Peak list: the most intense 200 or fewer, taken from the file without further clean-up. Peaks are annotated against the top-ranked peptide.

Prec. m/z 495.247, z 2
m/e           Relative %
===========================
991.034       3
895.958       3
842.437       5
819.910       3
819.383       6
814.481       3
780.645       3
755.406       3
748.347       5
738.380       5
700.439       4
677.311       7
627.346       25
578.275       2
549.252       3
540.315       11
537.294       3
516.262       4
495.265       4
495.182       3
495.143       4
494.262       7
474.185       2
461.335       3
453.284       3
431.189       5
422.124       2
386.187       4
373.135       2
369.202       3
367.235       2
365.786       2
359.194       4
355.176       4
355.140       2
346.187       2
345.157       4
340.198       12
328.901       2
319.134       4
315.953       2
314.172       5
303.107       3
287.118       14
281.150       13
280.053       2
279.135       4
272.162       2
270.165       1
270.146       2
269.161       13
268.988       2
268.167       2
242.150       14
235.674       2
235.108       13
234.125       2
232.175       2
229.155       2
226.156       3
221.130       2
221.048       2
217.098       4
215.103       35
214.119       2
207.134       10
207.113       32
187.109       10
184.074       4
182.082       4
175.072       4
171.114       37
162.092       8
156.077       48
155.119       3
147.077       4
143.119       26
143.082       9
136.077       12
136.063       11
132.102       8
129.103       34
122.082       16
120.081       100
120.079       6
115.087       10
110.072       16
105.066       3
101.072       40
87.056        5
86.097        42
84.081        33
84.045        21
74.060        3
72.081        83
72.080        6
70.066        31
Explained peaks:
* 287.118 = y_2
* 386.187 = y_3
* 549.252 = y_4
* 677.311 = y_6
* 748.347 = y_7
* 819.383 = y_8
* 171.114 = b_2
* 242.150 = b_3
* 143.119 = a_2
* 214.119 = internal AAA
* 72.081 = immonium V
* 110.072 = immonium H
* 136.077 = immonium Y
Shortlist:
#1 VAAAGAYVHM (99%)
Modifications: none | Theoretical neutral mass: 988.4800 Da | Explained intensity: 23% | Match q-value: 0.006 | Protein: Bax inhibitor 1 (TMBIM6, P55061) | Position in protein: 40-49 | Precursor neutral mass: 988.479 Da

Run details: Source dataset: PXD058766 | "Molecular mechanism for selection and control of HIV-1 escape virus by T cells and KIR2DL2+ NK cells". The study's record names Homo sapiens and Human immunodeficiency virus 1. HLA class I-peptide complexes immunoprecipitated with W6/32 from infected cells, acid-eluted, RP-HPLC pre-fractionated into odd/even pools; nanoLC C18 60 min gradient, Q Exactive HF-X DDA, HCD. Recorded for this sample: strain: CD4.221-C*12:02; material: B lymphoblastoid cells; treatment: HIV-1 NL4-3 PolV472A infection; genotype: virus Pol V472A mutant; time: 3 days post infection; extract: HLA class I peptides (W6/32 immunoprecipitation); fraction: odd fraction pool. Data were acquired on peptides that had not been treated with a protease.